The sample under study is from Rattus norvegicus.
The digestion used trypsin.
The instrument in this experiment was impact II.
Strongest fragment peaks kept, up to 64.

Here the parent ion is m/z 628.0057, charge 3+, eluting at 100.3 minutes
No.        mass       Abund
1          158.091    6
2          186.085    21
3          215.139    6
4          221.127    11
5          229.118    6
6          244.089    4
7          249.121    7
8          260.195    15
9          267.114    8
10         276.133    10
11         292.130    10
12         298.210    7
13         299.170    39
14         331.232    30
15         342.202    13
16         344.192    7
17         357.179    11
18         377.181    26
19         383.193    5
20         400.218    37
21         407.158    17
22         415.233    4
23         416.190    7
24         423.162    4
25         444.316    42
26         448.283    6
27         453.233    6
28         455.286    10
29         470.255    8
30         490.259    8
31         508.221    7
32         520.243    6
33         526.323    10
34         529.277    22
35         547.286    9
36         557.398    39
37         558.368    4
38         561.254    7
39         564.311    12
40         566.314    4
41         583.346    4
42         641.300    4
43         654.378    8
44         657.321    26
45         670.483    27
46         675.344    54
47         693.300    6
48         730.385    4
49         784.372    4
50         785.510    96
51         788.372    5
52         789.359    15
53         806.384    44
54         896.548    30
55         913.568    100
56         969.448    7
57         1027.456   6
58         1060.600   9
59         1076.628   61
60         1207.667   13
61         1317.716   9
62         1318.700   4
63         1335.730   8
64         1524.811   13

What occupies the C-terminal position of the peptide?
Lysine, written K.

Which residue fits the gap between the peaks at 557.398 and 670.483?
The interval measures 113.085 and matches leucine or isoleucine (L/I), residue mass 113.084.

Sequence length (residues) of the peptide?
Residues: 16.

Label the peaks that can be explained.
260.195 y2, 331.232 y3, 444.316 y4, 557.398 y5, 670.483 y6, 785.510 y7, 913.568 y8, 1076.628 y9, 1207.667 y10, 1335.730 y11, 566.314 y14+++, 186.085 b2, 299.170 b3, 400.218 b4, 547.286 b5, 675.344 b6, 806.384 b7, 969.448 b8, 896.548 y8-NH3, 448.283 y8-H2O++, 1317.716 y11-H2O, 1318.700 y11-NH3, 383.193 b4-NH3, 529.277 b5-H2O, 788.372 b7-H2O, 789.359 b7-NH3, 158.091 a2, 215.139 int(IT), 221.127 int(TF-CO), 229.118 int(DI), 249.121 int(TF), 276.133 int(FQ), 292.130 int(YQ), 298.210 int(ILA), 342.202 int(DII), 377.181 int(TFQ), 455.286 int(DIIL), 470.255 int(QDII), 508.221 int(TFQM)

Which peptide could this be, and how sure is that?
NAITFQMYQDIILALK
Probability: 0.99